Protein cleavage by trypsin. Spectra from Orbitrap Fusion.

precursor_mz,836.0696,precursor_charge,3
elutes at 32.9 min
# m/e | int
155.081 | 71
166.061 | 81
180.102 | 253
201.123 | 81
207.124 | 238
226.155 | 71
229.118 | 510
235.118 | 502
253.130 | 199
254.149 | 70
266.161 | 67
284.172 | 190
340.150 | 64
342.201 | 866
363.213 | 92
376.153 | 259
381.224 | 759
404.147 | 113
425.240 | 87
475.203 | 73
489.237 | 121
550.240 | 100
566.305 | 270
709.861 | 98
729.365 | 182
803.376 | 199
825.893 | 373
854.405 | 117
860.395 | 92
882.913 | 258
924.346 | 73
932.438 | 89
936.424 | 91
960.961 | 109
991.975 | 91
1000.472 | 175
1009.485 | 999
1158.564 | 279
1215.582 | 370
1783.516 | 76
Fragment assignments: 284.17: y(2)+, 381.22: y(3)+, 566.31: y(6)+, 729.37: y(7)+, 1158.56: y(11)+, 1215.58: y(12)+, 825.89: y(17)++, 854.41: y(18)++, 882.91: y(19)++, 932.44: y(20)++, 960.96: y(21)++, 1009.49: y(22)++, 229.12: b(2)+, 342.20: b(3)+, 489.24: b(4)+, 266.16: y(2)-H2O+, 363.21: y(3)-H2O+, 1000.47: y(22)-H2O++, 425.24: b(4)-CH4SO+, 201.12: a(2)+, 155.08: int. PG, 207.12: int. PH-CO, 235.12: int. PH, 254.15: int. PGV, 376.15: int. DLM(ox)
First choice: LDLM(ox)PGVGGPGSGHGPNFAYGGAPHK
Certainty: firm
Modifications: oxidation on M4 | Elemental formula: C111H164N32O33S | Calculated mass: 2505.1859 Da | Intensity explained: 81% | Cleavages seen: 14 of 25 | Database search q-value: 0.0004 | Neutral mass: 2505.187 Da | Order not fixed by the main ion series: L1-D2, P10-H14, P16-A19, G21-A23, H25-K26